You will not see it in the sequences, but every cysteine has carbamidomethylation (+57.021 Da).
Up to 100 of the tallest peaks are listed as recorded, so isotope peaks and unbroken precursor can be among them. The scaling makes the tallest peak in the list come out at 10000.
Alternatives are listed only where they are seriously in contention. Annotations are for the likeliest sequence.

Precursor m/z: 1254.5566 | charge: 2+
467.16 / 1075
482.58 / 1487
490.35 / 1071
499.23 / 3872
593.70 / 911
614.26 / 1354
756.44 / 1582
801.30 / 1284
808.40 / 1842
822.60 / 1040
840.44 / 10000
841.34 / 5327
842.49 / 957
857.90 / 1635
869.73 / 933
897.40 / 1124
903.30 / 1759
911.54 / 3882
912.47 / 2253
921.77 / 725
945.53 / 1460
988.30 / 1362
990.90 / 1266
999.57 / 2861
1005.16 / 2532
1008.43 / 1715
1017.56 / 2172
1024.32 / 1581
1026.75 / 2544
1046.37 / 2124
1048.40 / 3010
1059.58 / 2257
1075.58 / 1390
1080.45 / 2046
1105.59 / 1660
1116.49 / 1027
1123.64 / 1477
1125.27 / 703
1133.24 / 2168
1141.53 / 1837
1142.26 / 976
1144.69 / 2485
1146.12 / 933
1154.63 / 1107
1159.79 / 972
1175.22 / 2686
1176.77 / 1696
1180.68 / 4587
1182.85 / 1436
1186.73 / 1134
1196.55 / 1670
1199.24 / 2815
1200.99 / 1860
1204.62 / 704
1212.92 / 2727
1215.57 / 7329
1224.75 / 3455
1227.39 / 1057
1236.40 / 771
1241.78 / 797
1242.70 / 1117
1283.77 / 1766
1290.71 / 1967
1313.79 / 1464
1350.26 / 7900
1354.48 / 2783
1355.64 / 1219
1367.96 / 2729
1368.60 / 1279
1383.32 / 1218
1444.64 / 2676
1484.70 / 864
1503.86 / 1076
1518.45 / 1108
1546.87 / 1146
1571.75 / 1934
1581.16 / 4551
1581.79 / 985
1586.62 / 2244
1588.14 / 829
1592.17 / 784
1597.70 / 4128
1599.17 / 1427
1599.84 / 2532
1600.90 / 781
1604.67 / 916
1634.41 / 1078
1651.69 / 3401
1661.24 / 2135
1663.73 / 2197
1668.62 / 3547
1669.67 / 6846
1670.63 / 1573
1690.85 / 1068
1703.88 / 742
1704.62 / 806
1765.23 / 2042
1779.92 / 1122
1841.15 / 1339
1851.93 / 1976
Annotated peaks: y4+ at 499.23; y5+ at 614.26; y7+ at 840.44; y8+ at 911.54; y9+ at 1026.75; y10+ at 1141.53; y12+ at 1354.48; y15+ at 1703.88; y17++ at 999.57; b9+ at 1154.63; b13+ at 1597.70; b14+ at 1668.62; b14-NH3+ at 1651.69; y7+ isotope at 841.34; y8+ isotope at 912.47; y12+ isotope at 1355.64
Likeliest peptide: FSLYFM(ox)GYENVDDAPEDPVQR
Confidence: 99%
Modified residues: oxidation on M6
Elemental formula: C112H158N26O38S
Precursor error: +1.4 ppm
Organism: Ceratopteris richardii
Precursor neutral mass: 2507.099 Da
Order not shown by the fragments: F1-Y4, F5-M6, G7-E9, N10-V11, P15-E16, P18-R21

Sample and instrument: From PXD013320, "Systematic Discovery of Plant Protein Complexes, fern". Organism of origin: Ceratopteris richardii. Conditions of this sample: run type: fraction series; material: frond extract; extract: native extract, size exclusion chromatography. Proteins were subjected to digestion with trypsin. Instrument | Orbitrap Fusion. Fragment masses are of low resolution, good to about 0.5 m/z.